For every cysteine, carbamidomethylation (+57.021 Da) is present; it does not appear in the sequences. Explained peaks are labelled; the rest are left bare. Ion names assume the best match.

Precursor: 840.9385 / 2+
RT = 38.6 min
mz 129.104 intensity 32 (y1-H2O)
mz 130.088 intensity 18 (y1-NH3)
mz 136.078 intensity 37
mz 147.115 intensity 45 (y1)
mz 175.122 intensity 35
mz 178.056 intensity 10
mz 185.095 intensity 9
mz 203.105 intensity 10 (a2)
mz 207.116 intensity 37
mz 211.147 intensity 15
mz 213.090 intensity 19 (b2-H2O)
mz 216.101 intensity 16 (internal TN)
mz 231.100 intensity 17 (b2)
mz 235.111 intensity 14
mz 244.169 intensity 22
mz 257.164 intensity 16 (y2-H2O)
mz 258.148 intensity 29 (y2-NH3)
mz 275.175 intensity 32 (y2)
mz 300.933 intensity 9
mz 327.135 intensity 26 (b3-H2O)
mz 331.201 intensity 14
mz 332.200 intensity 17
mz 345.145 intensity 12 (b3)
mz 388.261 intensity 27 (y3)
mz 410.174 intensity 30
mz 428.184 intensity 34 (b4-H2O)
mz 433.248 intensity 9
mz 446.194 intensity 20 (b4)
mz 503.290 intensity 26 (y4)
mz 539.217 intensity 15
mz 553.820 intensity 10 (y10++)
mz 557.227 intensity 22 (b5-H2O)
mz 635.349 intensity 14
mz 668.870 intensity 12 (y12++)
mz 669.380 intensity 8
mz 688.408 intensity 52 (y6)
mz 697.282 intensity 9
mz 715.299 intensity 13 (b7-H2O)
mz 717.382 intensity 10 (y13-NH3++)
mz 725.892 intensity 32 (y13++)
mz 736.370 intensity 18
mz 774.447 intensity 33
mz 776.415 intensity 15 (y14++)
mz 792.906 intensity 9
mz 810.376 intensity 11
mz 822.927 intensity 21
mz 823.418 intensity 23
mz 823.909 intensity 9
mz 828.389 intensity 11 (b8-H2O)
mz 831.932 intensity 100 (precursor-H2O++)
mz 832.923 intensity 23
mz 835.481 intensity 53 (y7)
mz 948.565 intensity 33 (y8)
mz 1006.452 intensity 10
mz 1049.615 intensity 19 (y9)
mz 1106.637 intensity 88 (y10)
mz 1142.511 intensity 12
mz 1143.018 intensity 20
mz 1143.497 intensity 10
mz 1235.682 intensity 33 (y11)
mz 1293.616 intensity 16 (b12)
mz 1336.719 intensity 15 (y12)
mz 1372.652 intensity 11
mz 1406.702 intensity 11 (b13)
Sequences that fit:
* ETNTEGTLFGKDIQK	very high
Mods: none; Calculated monoisotopic mass: 1679.8366 Da; Intensity explained: 64%; Cleavages seen: 13 of 14; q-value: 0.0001; Measured neutral mass: 1679.862 Da

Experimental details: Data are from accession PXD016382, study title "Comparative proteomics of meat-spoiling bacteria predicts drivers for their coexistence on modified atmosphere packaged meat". Experimental condition: material: bacterial cells; medium: meat simulation medium; time: exponential growth phase. Digestion enzyme: trypsin. Spectra were recorded on Q Exactive HF-X using HCD fragmentation.